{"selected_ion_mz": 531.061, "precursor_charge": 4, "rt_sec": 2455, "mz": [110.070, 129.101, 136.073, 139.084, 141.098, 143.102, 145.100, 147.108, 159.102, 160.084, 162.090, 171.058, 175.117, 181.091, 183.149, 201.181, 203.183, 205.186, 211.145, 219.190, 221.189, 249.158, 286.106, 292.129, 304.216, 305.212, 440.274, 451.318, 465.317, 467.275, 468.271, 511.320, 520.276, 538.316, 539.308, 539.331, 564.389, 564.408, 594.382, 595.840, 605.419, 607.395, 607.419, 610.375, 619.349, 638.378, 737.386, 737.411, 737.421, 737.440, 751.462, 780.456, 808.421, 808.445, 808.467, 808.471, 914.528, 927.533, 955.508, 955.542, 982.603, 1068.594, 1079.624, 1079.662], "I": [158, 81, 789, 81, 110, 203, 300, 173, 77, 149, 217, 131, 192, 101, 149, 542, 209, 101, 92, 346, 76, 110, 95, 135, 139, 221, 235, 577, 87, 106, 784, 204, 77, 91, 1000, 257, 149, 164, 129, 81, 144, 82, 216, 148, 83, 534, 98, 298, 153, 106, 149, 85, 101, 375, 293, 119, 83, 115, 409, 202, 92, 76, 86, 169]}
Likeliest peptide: [iTRAQ8plex]-YAVLYQPLFDK[iTRAQ8plex]R (prob. 0.99)
Modified residues: an iTRAQ 8-plex tag on the N-terminus and an iTRAQ 8-plex tag on K11 | Calculated monoisotopic mass: 2120.2244 Da | Bond coverage: 9 of 11 | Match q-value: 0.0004 | Protein: Nucleosome assembly protein 1-like 1 (Nap1l1, P28656) | Species: Mus musculus | Neutral mass: 2120.215 Da | Residues the ladder does not order: L8-D10
What each peak is:
mz,ion
175.117,y1
607.419,y2
304.216,y2 2+
982.603,y5
1079.662,y6
468.271,b1
539.308,b2
638.378,b3
751.462,b4
914.528,b5
595.840,y7-NH3 2+
440.274,a1
511.320,a2
610.375,a3
136.073,Y immonium
305.212,whole tag

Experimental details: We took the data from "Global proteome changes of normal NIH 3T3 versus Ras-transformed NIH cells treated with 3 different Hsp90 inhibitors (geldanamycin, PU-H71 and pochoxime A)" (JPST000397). Sample from Mus musculus. Recorded for this sample: material: cultured fibroblast cells; time: 24 h treatment; medium: DMEM with 10% fetal bovine serum; mixed in run: normal NIH-3T3 and Ras-transformed NIH-3T3 cells treated with vehicle (DMSO), geldanamycin, PU-H71 or pochoxime A. The digest was prepared with trypsin. Spectra from TripleTOF 5600.